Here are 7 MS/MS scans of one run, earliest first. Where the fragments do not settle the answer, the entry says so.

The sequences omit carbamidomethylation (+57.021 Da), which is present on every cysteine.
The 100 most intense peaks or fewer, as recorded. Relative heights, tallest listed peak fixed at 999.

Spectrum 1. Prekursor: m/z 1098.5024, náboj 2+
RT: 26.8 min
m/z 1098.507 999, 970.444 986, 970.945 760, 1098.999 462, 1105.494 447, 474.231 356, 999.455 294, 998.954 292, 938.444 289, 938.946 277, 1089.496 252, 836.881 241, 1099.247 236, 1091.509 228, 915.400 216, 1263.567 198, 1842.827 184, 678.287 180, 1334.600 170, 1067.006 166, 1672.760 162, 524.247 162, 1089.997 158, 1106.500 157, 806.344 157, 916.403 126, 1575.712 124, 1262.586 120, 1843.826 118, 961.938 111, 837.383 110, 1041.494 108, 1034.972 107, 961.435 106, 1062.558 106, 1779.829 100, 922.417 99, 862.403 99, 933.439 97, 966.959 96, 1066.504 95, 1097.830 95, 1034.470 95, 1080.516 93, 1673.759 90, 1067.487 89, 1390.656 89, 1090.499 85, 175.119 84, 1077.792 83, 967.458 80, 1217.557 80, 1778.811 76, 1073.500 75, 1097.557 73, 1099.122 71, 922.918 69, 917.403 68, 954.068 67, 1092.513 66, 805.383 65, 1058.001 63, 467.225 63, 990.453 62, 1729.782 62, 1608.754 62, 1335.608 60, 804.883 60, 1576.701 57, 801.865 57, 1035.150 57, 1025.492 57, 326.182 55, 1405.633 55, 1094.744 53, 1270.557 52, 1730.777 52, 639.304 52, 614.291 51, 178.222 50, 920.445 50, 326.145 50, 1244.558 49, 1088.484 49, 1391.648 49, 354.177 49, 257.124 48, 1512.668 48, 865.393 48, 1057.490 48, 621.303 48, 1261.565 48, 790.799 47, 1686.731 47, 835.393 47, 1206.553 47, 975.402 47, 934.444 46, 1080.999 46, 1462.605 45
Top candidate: unidentified

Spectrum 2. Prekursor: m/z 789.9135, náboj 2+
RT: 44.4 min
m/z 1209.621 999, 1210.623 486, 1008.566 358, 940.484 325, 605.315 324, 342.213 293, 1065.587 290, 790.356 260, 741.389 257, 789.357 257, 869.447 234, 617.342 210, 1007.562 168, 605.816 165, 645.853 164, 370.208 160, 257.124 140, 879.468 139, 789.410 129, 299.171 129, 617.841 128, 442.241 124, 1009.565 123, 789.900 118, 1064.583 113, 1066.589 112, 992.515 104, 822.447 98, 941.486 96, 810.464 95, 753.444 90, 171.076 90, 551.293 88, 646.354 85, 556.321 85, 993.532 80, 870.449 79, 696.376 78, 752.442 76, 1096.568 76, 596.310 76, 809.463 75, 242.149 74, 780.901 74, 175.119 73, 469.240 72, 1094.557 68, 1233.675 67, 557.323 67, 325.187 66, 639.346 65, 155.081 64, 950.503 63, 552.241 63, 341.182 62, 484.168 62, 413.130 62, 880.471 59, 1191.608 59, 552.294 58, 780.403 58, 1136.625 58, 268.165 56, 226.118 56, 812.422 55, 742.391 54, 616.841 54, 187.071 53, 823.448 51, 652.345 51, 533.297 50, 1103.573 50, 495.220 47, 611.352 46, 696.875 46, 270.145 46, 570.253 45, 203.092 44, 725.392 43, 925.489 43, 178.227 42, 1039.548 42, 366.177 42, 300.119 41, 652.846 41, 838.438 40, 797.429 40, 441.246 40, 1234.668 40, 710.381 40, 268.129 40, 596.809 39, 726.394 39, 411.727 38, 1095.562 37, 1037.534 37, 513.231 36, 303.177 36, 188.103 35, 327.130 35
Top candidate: no confident match

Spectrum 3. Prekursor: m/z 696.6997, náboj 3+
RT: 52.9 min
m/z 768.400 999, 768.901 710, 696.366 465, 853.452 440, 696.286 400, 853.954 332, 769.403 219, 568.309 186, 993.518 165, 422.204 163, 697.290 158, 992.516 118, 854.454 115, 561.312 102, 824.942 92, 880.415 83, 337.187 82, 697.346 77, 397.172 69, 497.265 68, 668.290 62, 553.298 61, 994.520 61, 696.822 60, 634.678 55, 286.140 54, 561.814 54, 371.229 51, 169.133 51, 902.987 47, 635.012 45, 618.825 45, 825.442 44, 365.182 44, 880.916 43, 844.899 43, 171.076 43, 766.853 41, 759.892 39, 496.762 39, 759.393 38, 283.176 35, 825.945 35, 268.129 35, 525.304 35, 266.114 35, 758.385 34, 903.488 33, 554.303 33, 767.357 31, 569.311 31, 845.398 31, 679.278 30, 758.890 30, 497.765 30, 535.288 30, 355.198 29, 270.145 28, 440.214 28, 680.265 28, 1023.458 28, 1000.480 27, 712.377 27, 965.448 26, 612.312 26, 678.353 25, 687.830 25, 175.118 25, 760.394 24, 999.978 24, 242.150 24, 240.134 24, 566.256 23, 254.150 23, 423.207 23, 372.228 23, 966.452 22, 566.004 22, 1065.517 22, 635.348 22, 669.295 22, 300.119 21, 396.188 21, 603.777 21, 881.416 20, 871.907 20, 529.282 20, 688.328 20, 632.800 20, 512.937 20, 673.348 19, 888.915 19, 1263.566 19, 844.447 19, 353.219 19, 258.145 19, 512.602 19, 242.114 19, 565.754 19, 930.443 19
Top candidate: none found

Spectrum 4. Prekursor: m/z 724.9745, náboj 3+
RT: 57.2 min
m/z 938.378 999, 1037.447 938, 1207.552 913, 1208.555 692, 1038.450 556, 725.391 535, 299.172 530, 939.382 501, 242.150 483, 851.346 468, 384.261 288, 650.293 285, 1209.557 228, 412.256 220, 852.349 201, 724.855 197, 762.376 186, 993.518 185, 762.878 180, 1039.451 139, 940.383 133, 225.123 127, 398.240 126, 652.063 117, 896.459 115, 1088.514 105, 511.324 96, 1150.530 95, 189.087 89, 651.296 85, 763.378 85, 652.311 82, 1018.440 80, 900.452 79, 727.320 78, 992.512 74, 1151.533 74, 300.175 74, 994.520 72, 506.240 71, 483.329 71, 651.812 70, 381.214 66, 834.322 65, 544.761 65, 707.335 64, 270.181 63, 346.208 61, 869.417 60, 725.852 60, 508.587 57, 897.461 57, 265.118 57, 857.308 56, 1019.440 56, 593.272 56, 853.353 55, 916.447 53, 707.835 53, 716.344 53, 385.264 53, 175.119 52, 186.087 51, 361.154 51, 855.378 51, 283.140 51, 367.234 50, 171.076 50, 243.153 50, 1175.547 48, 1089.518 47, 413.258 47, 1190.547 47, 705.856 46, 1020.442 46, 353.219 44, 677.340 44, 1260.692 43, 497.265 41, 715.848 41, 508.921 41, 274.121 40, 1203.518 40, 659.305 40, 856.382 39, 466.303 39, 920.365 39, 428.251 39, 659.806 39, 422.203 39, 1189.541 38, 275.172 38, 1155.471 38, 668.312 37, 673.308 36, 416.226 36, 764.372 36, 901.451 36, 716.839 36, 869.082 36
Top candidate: HDIDECSLGQYQCSSFAR, probability 0.50
Ions assigned: y1 = 175.119, y6 = 727.320, y7 = 855.378, y8 = 1018.440, y10 = 1203.518, b7 = 857.308, b10 = 1155.471, y11-17(2+) = 650.293, y7+i = 856.382, y8+i = 1019.440, y8+2i = 1020.442

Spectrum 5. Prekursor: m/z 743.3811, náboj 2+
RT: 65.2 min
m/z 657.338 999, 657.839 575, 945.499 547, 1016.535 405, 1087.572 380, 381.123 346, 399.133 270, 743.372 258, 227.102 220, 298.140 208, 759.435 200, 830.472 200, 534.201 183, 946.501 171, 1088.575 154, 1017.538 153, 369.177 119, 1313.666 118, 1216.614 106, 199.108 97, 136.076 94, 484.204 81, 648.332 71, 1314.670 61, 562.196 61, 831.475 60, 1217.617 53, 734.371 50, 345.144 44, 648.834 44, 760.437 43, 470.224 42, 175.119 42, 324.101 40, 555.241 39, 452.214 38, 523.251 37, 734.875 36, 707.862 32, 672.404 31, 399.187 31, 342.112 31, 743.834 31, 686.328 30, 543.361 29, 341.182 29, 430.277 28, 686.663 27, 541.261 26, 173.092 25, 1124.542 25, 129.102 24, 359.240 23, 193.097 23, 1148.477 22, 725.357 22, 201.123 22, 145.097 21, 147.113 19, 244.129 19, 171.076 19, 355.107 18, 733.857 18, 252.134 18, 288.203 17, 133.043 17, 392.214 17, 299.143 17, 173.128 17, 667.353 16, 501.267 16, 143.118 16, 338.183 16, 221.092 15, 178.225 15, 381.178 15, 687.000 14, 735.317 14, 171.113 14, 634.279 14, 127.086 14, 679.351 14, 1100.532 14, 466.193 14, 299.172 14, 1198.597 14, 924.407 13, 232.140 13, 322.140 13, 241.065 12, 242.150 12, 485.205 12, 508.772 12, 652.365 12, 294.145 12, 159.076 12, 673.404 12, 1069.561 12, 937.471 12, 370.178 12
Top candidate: ATPEAAN(deam)ASELAALR, probability 0.99
Modifications: deamidation on N7
Ions assigned: y1 = 175.119, y2 = 288.203, y3 = 359.240, y4 = 430.277, y5 = 543.361, y6 = 672.404, y7 = 759.435, y8 = 830.472, y9 = 945.499, y10 = 1016.535, y10(2+) = 508.772, y11 = 1087.572, y12 = 1216.614, y13 = 1313.666, y13(2+) = 657.338, y14(2+) = 707.862, b2 = 173.092, b4 = 399.187, b5 = 470.224, b6 = 541.261, y11-18 = 1069.561, y12-18 = 1198.597, y13-18(2+) = 648.332, b3-18 = 252.134, b4-18 = 381.178, b5-18 = 452.214, b6-18 = 523.251, a2 = 145.097, a3 = 242.150, precursor-18(2+) = 734.371, int AS = 159.076, int TP-28 = 171.113, int TP = 199.108, int PE = 227.102, int PEA = 298.140, int PEAA = 369.177, int PEAAN(deam) = 484.204, int PEAAN(deam)A = 555.241, int PEA+i = 299.143, int PEAA+i = 370.178, int PEAAN(deam)+i = 485.205, y13-18(2+)+i = 648.834, y13(2+)+i = 657.839, y6+i = 673.404, precursor-18(2+)+i = 734.875, y7+i = 760.437, y8+i = 831.475, y9+i = 946.501, y10+i = 1017.538, y11+i = 1088.575, y12+i = 1217.617, y13+i = 1314.670

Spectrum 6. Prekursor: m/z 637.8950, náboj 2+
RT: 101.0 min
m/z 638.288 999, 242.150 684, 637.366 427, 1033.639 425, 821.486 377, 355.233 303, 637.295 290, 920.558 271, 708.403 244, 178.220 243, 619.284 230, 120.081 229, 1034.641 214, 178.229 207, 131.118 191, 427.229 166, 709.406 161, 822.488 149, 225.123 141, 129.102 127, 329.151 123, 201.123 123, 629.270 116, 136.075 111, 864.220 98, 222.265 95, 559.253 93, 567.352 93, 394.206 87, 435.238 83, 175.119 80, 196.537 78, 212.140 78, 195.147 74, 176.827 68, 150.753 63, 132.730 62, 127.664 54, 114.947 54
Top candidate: LQLVLAPLHSLA, probability 0.90
Modifications: none
Ions assigned: y4 = 427.229, y7 = 708.403, y8 = 821.486, y9 = 920.558, y10 = 1033.639, b2 = 242.150, b3 = 355.233, b2-17 = 225.123, int SL = 201.123, y7+i = 709.406, y8+i = 822.488, y10+i = 1034.641

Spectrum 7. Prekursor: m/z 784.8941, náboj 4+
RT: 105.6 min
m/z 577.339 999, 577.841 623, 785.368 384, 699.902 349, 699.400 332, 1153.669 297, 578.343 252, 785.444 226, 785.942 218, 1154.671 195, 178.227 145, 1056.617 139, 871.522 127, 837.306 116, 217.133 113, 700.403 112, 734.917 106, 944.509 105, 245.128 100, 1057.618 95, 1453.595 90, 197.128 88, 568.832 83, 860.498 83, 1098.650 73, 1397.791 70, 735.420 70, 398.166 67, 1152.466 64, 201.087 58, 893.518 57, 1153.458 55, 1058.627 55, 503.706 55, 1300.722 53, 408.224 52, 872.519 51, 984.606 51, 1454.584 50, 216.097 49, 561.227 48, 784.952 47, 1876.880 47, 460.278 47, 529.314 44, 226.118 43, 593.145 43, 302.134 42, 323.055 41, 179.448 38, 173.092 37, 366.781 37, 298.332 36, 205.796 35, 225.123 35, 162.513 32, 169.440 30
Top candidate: N(deam)GGPAYEM(ox)PAFTAELTAPFPPVGAPVKFNK as its M+1 isotope, probability 0.90
Modifications: deamidation on N1 and oxidation on M8
Ions assigned: y3 = 408.224, y8 = 860.498, y10 = 1056.617, y11 = 1153.669, y11(2+) = 577.339, y13 = 1397.791, y13(2+) = 699.400, y14(2+) = 734.917, b5 = 398.166, b6 = 561.227, b8 = 837.306, b11 = 1152.466, b14 = 1453.595, int TA = 173.092, int PV = 197.128, int AE = 201.087, int PF-28 = 217.133, int GPA = 226.118, int PF = 245.128, int TAE = 302.134, y11(2+)+i = 577.841, y11(2+)+2i = 578.343, y13(2+)+i = 699.902, y13(2+)+2i = 700.403, y14(2+)+i = 735.420, y10+i = 1057.618, y10+2i = 1058.627, y11+i = 1154.671

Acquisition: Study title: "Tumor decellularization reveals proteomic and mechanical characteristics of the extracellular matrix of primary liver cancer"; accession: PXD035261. Material from Homo sapiens was analysed. Proteins were proteolysed with trypsin. For these measurements the instrument was Orbitrap Fusion Lumos and fragmentation was done by HCD.